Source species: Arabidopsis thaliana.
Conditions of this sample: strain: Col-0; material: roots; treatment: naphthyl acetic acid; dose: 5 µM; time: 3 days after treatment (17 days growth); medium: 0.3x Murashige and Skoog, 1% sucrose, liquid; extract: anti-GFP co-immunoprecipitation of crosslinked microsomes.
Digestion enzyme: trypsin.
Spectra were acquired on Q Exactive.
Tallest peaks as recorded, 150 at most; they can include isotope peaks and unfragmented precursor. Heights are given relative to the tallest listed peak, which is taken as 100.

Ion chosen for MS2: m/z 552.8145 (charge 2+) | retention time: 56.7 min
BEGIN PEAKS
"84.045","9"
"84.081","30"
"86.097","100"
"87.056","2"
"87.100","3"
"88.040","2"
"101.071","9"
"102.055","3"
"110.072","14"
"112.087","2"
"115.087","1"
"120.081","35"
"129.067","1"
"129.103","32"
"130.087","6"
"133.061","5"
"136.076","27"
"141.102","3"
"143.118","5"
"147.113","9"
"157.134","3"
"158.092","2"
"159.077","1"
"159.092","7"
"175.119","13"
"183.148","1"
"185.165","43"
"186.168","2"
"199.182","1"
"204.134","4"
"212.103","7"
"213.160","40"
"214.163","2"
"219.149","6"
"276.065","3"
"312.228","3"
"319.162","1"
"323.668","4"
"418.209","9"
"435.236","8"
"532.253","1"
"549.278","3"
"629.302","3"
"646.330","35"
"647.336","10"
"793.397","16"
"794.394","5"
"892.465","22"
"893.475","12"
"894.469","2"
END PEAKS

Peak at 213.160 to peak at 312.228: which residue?
A difference of 99.068 is observed; it matches valine (V), residue mass 99.068.

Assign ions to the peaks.
175.119 = y1, 435.236 = y3, 549.278 = y4, 646.330 = y5, 323.668 = y5++, 793.397 = y6, 892.465 = y7, 213.160 = b2, 312.228 = b3, 158.092 = y1-NH3, 418.209 = y3-NH3, 532.253 = y4-NH3, 629.302 = y5-NH3, 185.165 = a2, 212.103 = internal-PN, 86.097 = imm L/I, 87.056 = imm N, 112.087 = imm R-NH3, 120.081 = imm F, 136.076 = imm Y, 87.100 = imm L/I M+1, 186.168 = a2 M+1, 214.163 = b2 M+1, 647.336 = y5 M+1, 794.394 = y6 M+1, 893.475 = y7 M+1

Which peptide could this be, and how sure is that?
LVVFPNPYR
P(correct): 99%

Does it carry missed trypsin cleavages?
Missed sites: 0.